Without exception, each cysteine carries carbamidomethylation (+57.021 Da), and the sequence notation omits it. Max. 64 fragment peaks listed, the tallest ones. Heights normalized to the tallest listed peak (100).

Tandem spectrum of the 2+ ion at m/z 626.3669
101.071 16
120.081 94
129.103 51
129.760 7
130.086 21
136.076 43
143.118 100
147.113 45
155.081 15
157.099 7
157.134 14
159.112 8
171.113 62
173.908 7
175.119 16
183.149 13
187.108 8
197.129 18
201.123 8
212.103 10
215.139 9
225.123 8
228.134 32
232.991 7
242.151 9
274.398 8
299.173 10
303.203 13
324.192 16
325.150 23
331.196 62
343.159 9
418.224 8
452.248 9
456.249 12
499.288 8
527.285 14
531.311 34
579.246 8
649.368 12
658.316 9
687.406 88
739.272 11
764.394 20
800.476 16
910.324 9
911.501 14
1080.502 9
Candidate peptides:
  [Gln->pyro-Glu]-QLVQLGVLDGVK [0.99]
PTMs: cyclisation to pyroglutamate on the N-terminus; Molecular formula: C57H98N14O17; Calculated mass: 1250.7234 Da; Cleavages seen: 8 of 11; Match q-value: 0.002; Species: Trypanosoma brucei
Marked peaks: immonium Q at 101.07, y1-H2O at 129.10, y1-NH3 at 130.09, y1 at 147.11, a2 at 197.13, b2 at 225.12, internal-QLG at 299.17, y3 at 303.20, b3 at 324.19, y4 at 418.22, b4 at 452.25, y5 at 531.31, y7 at 687.41, y8 at 800.48

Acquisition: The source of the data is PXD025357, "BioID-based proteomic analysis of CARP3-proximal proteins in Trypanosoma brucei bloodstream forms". The sample under study is from Trypanosoma brucei. The sample: material: cells; time: bloodstream form. Digestion of the proteins employed trypsin. Measurements were performed with Q Exactive as the instrument. Charge deconvolution was applied to those fragments whose charge was readable.